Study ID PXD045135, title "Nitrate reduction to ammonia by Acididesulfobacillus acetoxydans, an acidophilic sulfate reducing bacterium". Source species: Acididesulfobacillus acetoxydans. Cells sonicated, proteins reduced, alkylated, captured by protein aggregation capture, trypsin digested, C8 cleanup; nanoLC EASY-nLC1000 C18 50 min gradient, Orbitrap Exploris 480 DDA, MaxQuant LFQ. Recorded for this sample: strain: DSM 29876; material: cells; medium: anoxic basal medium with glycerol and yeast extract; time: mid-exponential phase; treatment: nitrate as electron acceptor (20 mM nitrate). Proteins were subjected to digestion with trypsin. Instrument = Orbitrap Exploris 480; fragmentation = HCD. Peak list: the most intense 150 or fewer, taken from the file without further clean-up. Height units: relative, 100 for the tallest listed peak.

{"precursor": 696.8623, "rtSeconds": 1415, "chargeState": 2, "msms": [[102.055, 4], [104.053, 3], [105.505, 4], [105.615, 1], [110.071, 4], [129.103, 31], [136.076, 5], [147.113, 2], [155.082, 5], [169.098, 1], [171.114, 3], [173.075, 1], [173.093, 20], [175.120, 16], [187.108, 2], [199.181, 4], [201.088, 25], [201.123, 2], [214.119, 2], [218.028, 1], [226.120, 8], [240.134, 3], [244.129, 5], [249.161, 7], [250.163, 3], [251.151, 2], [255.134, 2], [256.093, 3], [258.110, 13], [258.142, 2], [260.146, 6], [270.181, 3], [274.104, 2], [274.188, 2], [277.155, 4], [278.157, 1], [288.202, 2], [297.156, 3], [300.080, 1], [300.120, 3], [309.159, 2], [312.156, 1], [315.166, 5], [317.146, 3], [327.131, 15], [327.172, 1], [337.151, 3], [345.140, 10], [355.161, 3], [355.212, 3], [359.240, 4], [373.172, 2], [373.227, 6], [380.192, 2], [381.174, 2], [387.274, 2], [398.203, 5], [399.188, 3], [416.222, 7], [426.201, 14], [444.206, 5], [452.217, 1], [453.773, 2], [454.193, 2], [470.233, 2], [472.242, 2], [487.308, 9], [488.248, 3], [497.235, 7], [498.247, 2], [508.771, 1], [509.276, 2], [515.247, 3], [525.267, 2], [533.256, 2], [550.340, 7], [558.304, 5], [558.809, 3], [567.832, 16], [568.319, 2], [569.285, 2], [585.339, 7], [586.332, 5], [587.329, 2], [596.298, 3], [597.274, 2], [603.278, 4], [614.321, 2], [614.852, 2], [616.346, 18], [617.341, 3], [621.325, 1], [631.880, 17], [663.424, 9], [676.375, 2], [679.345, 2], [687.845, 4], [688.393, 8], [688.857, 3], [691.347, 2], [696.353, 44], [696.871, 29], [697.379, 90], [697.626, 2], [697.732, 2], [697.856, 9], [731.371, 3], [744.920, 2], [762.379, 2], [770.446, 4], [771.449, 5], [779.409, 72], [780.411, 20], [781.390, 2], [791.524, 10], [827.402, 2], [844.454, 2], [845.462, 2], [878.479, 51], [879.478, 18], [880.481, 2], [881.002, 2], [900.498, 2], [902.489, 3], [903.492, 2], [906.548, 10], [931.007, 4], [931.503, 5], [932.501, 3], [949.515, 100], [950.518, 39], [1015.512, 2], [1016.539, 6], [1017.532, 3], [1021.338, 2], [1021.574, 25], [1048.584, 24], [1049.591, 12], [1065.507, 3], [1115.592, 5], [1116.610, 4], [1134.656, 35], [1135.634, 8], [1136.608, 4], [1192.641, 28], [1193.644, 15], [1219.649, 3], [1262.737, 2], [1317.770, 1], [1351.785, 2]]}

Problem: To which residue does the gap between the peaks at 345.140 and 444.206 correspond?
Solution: Observed difference: 99.066. Matching residue: valine (V). Residue mass: 99.068.

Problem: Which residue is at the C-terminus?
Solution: Arginine, i.e. R.

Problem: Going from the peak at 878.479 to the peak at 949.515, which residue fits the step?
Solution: Gap 71.036: alanine (A), residue mass 71.037.

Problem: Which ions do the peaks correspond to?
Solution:
- 175.120: y1 +R
- 288.202: y2 +L
- 359.240: y3 +A
- 487.308: y4 +Q
- 616.346: y5 +E
- 779.409: y6 +Y
- 878.479: y7 +V
- 949.515: y8 +A
- 1048.584: y9 +V
- 568.319: y10++ +S
- 1192.641: y11 +G
- 201.088: b2 +AE
- 258.110: b3 +G
- 345.140: b4 +S
- 444.206: b5 +V
- 515.247: b6 +A
- 614.321: b7 +V
- 762.379: y6-NH3
- 327.131: b4-H2O
- 426.201: b5-H2O
- 497.235: b6-H2O
- 173.093: a2
- 317.146: a4
- 169.098: int. SV-H2O
- 171.114: int. VA
- 187.108: int. SV
- 226.120: int. GSV-H2O
- 244.129: int. GSV
- 256.093: int. EGS-H2O
- 270.181: int. VAV
- 274.104: int. EGS
- 315.166: int. GSVA
- 373.172: int. EGSV
- 102.055: imm. E
- 136.076: imm. Y
- 780.411: y6 isotope
- 879.478: y7 isotope
- 880.481: y7 2nd isotope
- 950.518: y8 isotope
- 1049.591: y9 isotope
- 1193.644: y11 isotope

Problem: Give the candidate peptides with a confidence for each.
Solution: AEGSVAVYEQALR
Reliability: very strong, 99%
Probable second peptide in the scan: MKLDDKLYLVR [z=2] - b2 260.146, y2 274.188, b3 373.227, y3 387.274, y4 550.340, y5 663.424, y7 906.548, y8 1021.574, y9 1134.656